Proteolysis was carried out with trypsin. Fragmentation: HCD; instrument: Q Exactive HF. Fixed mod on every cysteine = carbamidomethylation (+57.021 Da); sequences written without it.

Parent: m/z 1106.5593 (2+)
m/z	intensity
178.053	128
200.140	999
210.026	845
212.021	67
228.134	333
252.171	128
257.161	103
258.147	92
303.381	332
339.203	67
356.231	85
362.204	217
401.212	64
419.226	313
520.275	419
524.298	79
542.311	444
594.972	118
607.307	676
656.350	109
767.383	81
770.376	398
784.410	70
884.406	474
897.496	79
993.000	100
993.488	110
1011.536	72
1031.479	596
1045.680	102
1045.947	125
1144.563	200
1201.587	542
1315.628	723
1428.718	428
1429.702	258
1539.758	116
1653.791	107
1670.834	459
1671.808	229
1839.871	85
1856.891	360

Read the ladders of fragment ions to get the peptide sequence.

Since the precursor at m/z 1106.5593 has charge 2+, its neutral mass is 2211.104 Da.

y series (read from the C-terminus; start 19.018, water plus a proton):
y? 362.204: +343.186 = residues not identified by this step
y? 419.226: +57.022 = G
y? 520.275: +101.049 = T
y? 607.307: +87.032 = S
y? 770.376: +163.069 = Y
y? 884.406: +114.030 = N
y? 1031.479: +147.073 = F
y? 1144.563: +113.084 = L/I
y? 1201.587: +57.024 = G
y? 1315.628: +114.041 = N
y? 1428.718: +113.090 = L/I
y? 1670.834: +242.116 = a gap consistent with E + L/I, or N + Q
Last y ion to MH+: 541.28 = residues not identified by this step

From the N-terminus, the b series, with one proton (1.007) as its origin:
b2 228.134: +227.127 = a gap consistent with A + R, or L/I + N, or Q + V
b3 356.231: +128.097 = K
b4 542.311: +186.080 = W
b5 656.350: +114.039 = N
b6 784.410: +128.060 = Q
b7 897.496: +113.086 = L/I
b8 1011.536: +114.040 = N

The steps fix [227.127 Da]KWNQLNGLFNYSTG[343.186 Da], where a mass stands for residues that they leave open. L = Leu or Ile.

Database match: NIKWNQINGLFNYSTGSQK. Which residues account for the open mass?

Gap 227.127 -> NI (227.127)
Gap 343.186 -> SQK (343.186)
The whole peptide comes to 2211.107 Da, against 2211.104 measured.

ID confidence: almost certain
Fragment annotation:
mz,ion
200.140,a(2)
1315.628,y(12)
607.307,y(6)
1031.479,y(9)
1201.587,y(11)
884.406,y(8)
1670.834,y(15)
542.311,b(4)
1428.718,y(13)
520.275,y(5)
770.376,y(7)
1856.891,y(16)
228.134,b(2)
419.226,y(4)
362.204,y(3)
1144.563,y(10)
1539.758,y(14)-NH3
656.350,b(5)
1653.791,y(15)-NH3
257.161,y(2)-H2O
993.000,y(17)^2
258.147,y(2)-NH3
1839.871,y(16)-NH3
356.231,b(3)
767.383,b(6)-NH3
524.298,b(4)-H2O
897.496,b(7)
1011.536,b(8)
784.410,b(6)
339.203,b(3)-NH3
401.212,y(4)-H2O